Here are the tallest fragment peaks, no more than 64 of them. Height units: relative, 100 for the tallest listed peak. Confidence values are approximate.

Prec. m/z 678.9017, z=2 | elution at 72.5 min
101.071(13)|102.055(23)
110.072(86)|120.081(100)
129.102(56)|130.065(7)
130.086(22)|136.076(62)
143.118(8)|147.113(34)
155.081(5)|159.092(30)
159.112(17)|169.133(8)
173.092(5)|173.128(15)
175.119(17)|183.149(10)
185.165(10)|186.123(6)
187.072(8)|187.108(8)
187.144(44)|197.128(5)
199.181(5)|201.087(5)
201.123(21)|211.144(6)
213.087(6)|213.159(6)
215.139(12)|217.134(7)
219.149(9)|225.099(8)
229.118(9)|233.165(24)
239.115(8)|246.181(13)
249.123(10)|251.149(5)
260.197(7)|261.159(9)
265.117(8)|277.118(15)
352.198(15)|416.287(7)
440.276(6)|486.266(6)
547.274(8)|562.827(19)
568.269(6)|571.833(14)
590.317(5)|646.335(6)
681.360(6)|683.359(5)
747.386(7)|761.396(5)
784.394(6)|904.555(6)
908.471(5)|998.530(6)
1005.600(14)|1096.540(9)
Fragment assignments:
147.113 → y1
246.181 → y2
416.287 → y4
904.555 → y8
1005.600 → y9
571.833 → y10^2
215.139 → b2
352.198 → b3
568.269 → b5
681.360 → b6
998.530 → b9
129.102 → y1-H2O
130.086 → y1-NH3
562.827 → y10-H2O^2
197.128 → b2-H2O
187.144 → a2
185.165 → int(LV-CO)
201.123 → int(DI-CO)
213.159 → int(LV)
229.118 → int(DI)
233.165 → int(LF-CO)
239.115 → int(HT)
251.149 → int(LH)
261.159 → int(LF)
110.072 → imm H
120.081 → imm F
Peptide call: TLHTDILFGLVK
Confidence: 90%
Elemental formula: C64H105N15O17 | Monoisotopic mass: 1355.7813 Da | Precursor mass error: +5.6 ppm | Share of listed intensity explained: 59% | Residues whose order the peaks leave open: T1-L2, L7-F8

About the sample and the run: The sample is from Drosophila melanogaster. The sample was digested using trypsin. Tandem mass spectra were obtained on Q Exactive by means of HCD fragmentation.